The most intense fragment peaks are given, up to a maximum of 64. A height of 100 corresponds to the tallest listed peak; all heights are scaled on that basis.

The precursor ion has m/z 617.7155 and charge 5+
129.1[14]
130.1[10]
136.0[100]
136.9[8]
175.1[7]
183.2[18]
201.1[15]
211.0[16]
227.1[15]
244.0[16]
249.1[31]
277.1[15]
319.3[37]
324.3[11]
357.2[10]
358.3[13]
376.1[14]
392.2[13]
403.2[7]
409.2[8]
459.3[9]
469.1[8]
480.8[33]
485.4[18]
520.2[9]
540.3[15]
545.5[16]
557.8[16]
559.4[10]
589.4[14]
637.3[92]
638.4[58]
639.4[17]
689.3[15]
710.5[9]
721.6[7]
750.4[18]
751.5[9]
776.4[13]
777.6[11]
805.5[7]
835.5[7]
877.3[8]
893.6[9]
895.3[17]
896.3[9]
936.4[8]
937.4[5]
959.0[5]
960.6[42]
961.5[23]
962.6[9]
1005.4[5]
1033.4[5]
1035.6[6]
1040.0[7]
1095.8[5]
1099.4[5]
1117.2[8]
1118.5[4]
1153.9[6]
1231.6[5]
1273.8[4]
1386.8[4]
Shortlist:
#1 YLDQMEDLYEDFHIAKLPLLPHEVR (prob. 0.99)
Mods: none; Calculated monoisotopic mass: 3083.5426 Da; Error: -0.5 ppm; Neutral mass: 3083.541 Da; Stretches of unproven order: Y1-L2, M5-D7, L8-D11, F12-L17, P18-L19, E23-V24
Peak labels: 136.0: immonium Y, 175.1: y1+, 249.1: a2+, 277.1: b2+, 319.3: y5++, 392.2: b3+, 403.2: y3+, 480.8: y8++, 520.2: b4+, 540.3: y4+, 637.3: y5+, 750.4: y6+, 751.5: y6+ iso1, 835.5: y14++, 877.3: b7-H2O+, 895.3: b7+, 896.3: b7+ iso1, 960.6: y8+, 961.5: y8+ iso1, 1095.8: y18++

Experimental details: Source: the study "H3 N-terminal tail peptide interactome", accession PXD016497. Taxonomy: Xenopus laevis. Sample details: material: egg extract; extract: biotinylated H3.3 N-terminal tail peptide pull-down, streptavidin beads. Proteolysis was carried out with trypsin. Acquisition details: instrument Orbitrap Fusion, fragmentation HCD. Fragments were measured at unit resolution, so match them within 0.5 m/z.